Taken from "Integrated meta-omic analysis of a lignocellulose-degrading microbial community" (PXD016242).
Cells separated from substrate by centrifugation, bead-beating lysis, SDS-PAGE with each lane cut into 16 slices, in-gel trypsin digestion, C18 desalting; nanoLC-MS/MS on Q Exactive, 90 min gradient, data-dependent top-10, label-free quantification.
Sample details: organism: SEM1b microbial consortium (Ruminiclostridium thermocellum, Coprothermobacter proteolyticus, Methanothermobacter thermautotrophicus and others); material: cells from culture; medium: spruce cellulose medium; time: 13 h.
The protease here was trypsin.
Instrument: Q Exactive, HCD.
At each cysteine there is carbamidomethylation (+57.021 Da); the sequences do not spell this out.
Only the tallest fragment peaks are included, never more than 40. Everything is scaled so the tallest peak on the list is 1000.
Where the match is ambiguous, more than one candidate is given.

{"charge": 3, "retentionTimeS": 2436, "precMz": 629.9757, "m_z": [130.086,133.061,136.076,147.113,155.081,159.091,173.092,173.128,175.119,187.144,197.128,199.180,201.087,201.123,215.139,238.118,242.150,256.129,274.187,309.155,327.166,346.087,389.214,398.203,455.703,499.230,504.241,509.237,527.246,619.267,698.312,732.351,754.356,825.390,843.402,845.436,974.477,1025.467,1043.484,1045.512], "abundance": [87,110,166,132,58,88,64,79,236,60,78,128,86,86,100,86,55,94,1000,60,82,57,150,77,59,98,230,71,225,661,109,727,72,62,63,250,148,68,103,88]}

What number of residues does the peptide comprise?
The peptide has 19 residues.

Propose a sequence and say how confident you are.
AGLGSMPGTAAEILDDDVR
Probability correct: 0.99

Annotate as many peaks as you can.
y1 (175.119), y2 (274.187), y3 (389.214), y4 (504.241), y5 (619.267), y6 (732.351), y7 (845.436), y8 (974.477), y9 (1045.512), b3 (242.150), b10 (843.402), b12 (1043.484), b6-H2O (499.230), b9-H2O (754.356), b10-H2O (825.390), b12-H2O (1025.467), PG internal (155.081), TA internal (173.092), AE internal (201.087), PGT-H2O internal (238.118), PGT internal (256.129), PGTA internal (327.166), DDD internal (346.087), PGTAA internal (398.203), PGTAAE internal (527.246)

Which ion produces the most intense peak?
The peak at m/z 274.187 is y2: the last 2 residues (VR), charge 1+.